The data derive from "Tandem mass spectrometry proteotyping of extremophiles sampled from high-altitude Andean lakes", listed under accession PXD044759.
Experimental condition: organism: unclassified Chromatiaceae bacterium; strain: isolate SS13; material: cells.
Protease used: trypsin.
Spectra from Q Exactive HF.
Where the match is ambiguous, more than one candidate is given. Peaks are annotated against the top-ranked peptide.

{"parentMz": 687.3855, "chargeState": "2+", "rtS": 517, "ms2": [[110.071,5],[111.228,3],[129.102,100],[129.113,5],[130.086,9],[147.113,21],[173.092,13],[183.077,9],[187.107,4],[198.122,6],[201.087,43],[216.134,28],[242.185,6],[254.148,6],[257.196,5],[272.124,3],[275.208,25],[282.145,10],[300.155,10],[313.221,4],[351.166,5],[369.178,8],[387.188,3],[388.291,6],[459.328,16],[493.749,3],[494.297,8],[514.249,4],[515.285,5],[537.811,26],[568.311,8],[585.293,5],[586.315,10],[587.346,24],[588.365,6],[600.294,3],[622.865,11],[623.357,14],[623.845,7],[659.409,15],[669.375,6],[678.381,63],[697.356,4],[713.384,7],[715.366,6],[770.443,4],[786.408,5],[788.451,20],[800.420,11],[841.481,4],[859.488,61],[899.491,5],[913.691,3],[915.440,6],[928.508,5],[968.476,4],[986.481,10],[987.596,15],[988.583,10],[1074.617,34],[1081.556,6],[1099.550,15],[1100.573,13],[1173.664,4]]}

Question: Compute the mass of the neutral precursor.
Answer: The neutral mass is 1372.756 Da, from (m/z − 1.00728) × 2.

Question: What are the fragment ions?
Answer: 147.11 (y1 +K) | 275.21 (y2 +K) | 388.29 (y3 +L) | 459.33 (y4 +A) | 588.37 (y5 +E) | 659.41 (y6 +A) | 788.45 (y7 +E) | 859.49 (y8 +A) | 987.60 (y9 +K) | 494.30 (y9^2) | 1074.62 (y10 +S) | 537.81 (y10^2) | 587.35 (y11^2 +V) | 622.87 (y12^2 +A) | 201.09 (b2 +EA) | 300.16 (b3 +V) | 387.19 (b4 +S) | 515.29 (b5 +K) | 586.32 (b6 +A) | 715.37 (b7 +E) | 786.41 (b8 +A) | 915.44 (b9 +E) | 986.48 (b10 +A) | 493.75 (b10^2) | 1099.55 (b11 +L) | 129.10 (y1-H2O) | 130.09 (y1-NH3) | 257.20 (y2-H2O) | 770.44 (y7-H2O) | 841.48 (y8-H2O) | 183.08 (b2-H2O) | 282.15 (b3-H2O) | 369.18 (b4-H2O) | 568.31 (b6-H2O) | 697.36 (b7-H2O) | 968.48 (b10-H2O) | 1081.56 (b11-H2O) | 173.09 (a2) | 678.38 (p-H2O^2) | 187.11 (int(VS)) | 198.12 (int(SK-H2O)) | 216.13 (int(SK)) | 242.19 (int(LK)) | 272.12 (int(AEA))

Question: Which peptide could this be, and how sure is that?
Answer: EAVSKAEAEALKK 0.99

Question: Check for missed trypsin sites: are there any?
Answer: n = 2; after K5 and K12.

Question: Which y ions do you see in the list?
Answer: y1, y2, y3, y4, y5, y6, y7, y8, y9, y10, y11 and y12.